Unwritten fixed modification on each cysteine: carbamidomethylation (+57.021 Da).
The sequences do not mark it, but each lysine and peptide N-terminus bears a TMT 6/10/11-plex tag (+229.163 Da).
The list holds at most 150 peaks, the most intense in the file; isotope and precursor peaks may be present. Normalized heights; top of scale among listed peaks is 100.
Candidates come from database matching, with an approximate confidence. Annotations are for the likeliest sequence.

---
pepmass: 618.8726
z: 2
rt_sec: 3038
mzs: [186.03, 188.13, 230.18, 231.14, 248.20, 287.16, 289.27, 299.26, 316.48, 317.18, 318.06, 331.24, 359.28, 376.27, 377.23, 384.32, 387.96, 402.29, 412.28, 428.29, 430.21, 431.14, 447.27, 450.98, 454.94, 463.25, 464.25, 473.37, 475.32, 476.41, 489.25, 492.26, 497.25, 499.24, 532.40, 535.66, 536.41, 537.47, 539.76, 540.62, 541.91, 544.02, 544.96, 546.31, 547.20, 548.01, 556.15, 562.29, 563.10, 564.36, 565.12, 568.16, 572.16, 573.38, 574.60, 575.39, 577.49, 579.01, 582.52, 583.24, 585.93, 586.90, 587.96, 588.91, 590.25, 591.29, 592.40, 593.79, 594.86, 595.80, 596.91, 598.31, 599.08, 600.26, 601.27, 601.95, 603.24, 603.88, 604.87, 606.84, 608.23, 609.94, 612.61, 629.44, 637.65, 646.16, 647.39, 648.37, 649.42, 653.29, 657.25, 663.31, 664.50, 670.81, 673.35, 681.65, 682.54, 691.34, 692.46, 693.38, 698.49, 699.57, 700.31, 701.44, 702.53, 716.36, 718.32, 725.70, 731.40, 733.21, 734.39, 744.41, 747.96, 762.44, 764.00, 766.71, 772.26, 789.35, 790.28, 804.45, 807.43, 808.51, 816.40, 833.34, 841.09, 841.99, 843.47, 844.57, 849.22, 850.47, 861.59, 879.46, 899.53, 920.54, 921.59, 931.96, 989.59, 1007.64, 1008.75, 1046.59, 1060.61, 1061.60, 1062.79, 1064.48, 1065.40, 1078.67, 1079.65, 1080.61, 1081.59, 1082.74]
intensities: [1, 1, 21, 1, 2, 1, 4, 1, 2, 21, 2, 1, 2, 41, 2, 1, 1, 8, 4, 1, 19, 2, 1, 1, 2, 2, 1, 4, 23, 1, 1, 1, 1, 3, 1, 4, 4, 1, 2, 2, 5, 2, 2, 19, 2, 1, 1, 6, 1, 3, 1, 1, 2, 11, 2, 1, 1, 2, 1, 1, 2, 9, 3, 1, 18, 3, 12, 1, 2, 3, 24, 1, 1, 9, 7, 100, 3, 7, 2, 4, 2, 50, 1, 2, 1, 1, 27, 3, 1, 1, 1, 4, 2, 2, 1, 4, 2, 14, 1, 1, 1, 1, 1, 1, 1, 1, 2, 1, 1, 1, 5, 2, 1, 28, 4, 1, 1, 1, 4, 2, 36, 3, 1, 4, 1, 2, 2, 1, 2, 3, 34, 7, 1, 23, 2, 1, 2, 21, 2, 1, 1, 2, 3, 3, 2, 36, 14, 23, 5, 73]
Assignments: 376.27 [y1 +K]; 475.32 [y2 +V]; 546.31 [y3 +A]; 647.39 [y4 +T]; 807.43 [y5 +C]; 920.54 [y6 +L]; 317.18 [b1 +S]; 430.21 [b2 +L]; 590.25 [b3 +C]; 691.34 [b4 +T]; 762.44 [b5 +A]; 861.59 [b6 +V]; 359.28 [y1-NH3]; 629.44 [y4-H2O]; 412.28 [b2-H2O]; 744.41 [b5-H2O]; 289.27 [a1]; 402.29 [a2]; 562.29 [a3]; 663.31 [a4]; 734.39 [a5]; 609.94 [precursor-H2O++]; 377.23 [y1 isotope]; 431.14 [b2 isotope]; 476.41 [y2 isotope]; 547.20 [y3 isotope]; 591.29 [b3 isotope]; 648.37 [y4 isotope]; 692.46 [b4 isotope]; 808.51 [y5 isotope]; 921.59 [y6 isotope]
Candidate sequences:
1) SLCTAVK | 0.99
Formula: C48[13C]8H99N11[15N]2O15S | Calculated monoisotopic mass: 1235.7313 Da | Precursor error: -0.6 ppm | Bond coverage: 6 of 6 | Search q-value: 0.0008 | Observed mass: 1235.731 Da | Residues the ladder does not order: none

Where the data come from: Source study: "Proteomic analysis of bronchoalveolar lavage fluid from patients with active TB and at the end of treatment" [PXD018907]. The biological material was derived from Homo sapiens. Digestion enzyme: trypsin. Which instrument and fragmentation? Orbitrap Fusion Lumos and CID. Fragment masses are of low resolution, good to about 0.5 m/z.